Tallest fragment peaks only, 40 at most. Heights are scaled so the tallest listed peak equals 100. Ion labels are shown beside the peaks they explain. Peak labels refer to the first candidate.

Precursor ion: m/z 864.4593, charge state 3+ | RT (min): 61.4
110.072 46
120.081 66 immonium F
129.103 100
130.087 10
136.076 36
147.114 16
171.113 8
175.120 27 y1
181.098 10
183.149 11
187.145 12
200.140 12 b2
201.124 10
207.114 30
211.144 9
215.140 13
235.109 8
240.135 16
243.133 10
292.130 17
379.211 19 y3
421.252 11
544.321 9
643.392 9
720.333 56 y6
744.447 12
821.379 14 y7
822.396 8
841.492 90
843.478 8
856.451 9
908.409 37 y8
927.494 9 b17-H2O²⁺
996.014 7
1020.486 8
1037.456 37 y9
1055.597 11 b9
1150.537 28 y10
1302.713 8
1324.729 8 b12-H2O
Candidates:
1. AKLPIQQEFLSSVIESTPEDFGR (0.90)
PTMs: none | Chemical formula: C116H183N29O38 | Calculated mass: 2590.3279 Da | Observed mass: 2590.356 Da | Order taken from the database: A1-K2, L3-F9, L10-V13, P18-D20, F21-G22

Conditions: Protein cleavage by trypsin. Fragmented using HCD.